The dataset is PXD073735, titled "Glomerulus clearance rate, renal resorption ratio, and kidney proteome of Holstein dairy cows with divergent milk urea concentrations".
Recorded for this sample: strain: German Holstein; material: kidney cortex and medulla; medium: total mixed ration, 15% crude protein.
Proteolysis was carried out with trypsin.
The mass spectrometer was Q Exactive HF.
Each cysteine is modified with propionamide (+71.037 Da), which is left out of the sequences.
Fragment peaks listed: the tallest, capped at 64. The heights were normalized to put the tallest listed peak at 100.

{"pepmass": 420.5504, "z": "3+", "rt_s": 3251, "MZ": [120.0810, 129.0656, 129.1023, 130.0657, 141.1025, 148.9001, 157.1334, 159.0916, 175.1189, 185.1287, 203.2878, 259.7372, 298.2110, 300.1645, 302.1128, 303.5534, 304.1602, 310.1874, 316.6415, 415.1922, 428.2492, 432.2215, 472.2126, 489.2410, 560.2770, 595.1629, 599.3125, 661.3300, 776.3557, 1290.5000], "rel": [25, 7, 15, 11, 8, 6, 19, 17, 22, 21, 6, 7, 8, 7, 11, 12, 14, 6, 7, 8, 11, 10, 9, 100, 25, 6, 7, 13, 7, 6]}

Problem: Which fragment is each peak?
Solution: y1 +R at 175.12; y2 +E at 304.16; y3 +Q at 432.22; y4 +G at 489.24; y5 +A at 560.28; y6 +T at 661.33; y7 +D at 776.36; b2 +LA at 185.13; b3 +I at 298.21; b5 +WD at 599.31; y3-NH3 at 415.19; y4-NH3 at 472.21; a2 at 157.13; int AG at 129.07; int WD at 302.11; Imm-W at 159.09

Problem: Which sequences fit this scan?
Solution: LAIWDTAGQER
Match probability: 99%

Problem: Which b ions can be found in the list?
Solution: b2, b3 and b5.

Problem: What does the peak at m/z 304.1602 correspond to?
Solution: The peak at m/z 304.1602 comes from y2, that is, the last 2 residues (ER), charge 1+.

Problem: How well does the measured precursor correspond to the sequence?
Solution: Calc. m/z 420.5508, error -1.0 ppm.